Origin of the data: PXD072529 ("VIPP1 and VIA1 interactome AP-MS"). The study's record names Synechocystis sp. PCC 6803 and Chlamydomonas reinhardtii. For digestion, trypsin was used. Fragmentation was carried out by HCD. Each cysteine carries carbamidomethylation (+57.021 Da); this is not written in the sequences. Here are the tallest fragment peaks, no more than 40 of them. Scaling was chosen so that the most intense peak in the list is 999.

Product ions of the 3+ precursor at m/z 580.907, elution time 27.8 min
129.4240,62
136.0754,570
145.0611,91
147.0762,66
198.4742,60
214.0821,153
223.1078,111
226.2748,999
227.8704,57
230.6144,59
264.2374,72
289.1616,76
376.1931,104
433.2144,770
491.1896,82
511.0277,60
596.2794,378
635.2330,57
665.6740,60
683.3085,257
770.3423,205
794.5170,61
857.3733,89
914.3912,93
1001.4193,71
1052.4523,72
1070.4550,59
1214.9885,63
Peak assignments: 289.1616 (y3); 376.1931 (y4); 433.2144 (y5); 596.2794 (y6); 683.3085 (y7); 770.3423 (y8); 857.3733 (y9); 914.3912 (y10); 1001.4193 (y11); 145.0611 (b2); 1070.4550 (y12-H2O); 214.0821 (b3-H2O); 136.0754 (imm. Y)
Likeliest peptide: GSSSGGGYSSGSSSYGSGGR, 0.99
Bond coverage: 10 of 19
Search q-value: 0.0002
Taxon: Homo sapiens
Measured neutral mass: 1739.699 Da